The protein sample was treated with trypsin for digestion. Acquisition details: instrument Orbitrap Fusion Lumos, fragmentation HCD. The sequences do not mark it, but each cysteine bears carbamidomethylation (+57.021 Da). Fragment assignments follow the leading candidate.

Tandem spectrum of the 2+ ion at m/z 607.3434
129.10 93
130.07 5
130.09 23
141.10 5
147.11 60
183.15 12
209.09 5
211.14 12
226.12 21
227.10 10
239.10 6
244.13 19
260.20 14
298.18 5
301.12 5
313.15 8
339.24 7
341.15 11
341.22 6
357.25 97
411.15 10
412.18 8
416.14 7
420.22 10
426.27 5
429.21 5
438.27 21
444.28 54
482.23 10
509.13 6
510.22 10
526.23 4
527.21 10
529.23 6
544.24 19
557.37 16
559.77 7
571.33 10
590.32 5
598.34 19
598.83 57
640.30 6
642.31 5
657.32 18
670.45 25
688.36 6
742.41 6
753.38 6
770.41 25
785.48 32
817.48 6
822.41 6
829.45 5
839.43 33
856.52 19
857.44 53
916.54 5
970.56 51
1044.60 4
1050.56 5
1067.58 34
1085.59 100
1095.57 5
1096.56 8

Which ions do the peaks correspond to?
1085.59 [y10] | 357.25 [y3] | 129.10 [y1-H2O] | 147.11 [y1] | 598.83 [precursor-NH3^2+] | 444.28 [y4] | 857.44 [b8] | 970.56 [y9] | 1067.58 [b10] | 839.43 [b8-H2O] | 785.48 [y7] | 670.45 [y6] | 770.41 [b7] | 130.09 [y1-NH3] | 226.12 [b2-H2O] | 856.52 [y8] | 244.13 [b2] | 598.34 [precursor-H2O^2+] | 544.24 [b5] | 657.32 [b6] | 557.37 [y5] | 260.20 [y2] | 211.14 [int. PL] | 183.15 [int. PL-CO] | 341.15 [b3-NH3] | 227.10 [b2-NH3] | 420.22 [b8-H2O^2+] | 527.21 [b5-NH3] | 412.18 [b4-NH3] | 416.14 [int. DNAD] | 339.24 [y3-H2O] | 742.41 [a7] | 640.30 [b6-NH3] | 753.38 [b7-NH3] | 301.12 [int. DNA] | 426.27 [y4-H2O] | 298.18 [int. LSP] | 429.21 [b4] | 1050.56 [b10-NH3] | 829.45 [a8] | 526.23 [b5-H2O]

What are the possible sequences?
  KDNADLLSPLK [very high]

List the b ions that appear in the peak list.
b2, b4, b5, b6, b7, b8 and b10.

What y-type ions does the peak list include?
y1, y2, y3, y4, y5, y6, y7, y8, y9 and y10.

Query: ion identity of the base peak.
The ion y10 accounts for m/z 1085.59: the last 10 residues (DNADLLSPLK), charge 1+.

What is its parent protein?
Histone-lysine N-methyltransferase SETD5 (SETD5, Q9C0A6), residues 822 to 832.